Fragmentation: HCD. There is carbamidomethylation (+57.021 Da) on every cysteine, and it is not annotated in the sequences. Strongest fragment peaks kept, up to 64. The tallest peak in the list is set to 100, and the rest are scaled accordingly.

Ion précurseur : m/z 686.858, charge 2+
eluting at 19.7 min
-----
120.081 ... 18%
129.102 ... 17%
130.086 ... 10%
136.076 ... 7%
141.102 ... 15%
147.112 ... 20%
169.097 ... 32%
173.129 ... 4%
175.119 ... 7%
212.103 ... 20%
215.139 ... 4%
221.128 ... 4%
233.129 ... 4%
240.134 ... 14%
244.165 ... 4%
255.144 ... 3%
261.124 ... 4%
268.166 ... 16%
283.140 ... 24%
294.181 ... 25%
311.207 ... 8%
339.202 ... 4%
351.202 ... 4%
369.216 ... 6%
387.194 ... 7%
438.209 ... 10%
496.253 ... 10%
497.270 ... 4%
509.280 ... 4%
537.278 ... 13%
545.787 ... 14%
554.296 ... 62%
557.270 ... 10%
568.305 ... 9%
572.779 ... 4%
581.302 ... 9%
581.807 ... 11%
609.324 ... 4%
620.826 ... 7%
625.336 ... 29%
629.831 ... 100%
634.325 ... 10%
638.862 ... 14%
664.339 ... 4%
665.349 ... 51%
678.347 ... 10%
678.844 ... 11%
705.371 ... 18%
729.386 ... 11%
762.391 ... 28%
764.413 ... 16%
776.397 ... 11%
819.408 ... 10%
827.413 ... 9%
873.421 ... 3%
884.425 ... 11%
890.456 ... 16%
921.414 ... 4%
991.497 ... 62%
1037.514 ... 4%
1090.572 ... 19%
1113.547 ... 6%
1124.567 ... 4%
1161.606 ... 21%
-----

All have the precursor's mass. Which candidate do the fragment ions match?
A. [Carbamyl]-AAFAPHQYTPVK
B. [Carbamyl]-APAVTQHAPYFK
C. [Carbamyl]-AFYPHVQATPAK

B, namely [Carbamyl]-APAVTQHAPYFK. The matched b and y ions number 2 for A, 16 for B and 2 for C.

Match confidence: 0.99
Peak identities: imm. F 120.081 | y1-H2O 129.102 | y1-NH3 130.086 | imm. Y 136.076 | PA-CO internal 141.102 | y1 147.112 | PA internal 169.097 | b2 212.103 | PY-CO internal 233.129 | a3 255.144 | PY internal 261.124 | PAV internal 268.166 | b3 283.140 | y2 294.181 | PAVT internal 369.216 | TQHA internal 438.209 | y8(2+) 496.253 | PAVTQ internal 497.270 | y9(2+) 545.787 | y4 554.296 | y10(2+) 581.302 | y10(2+) M+1 581.807 | y11-H2O(2+) 620.826 | y5 625.336 | y11(2+) 629.831 | PAVTQH internal 634.325 | p-NH3(2+) 678.347 | p-NH3(2+) M+1 678.844 | y6 762.391 | b8 819.408 | y7-NH3 873.421 | y7 890.456 | y8 991.497 | y9 1090.572 | y10 1161.606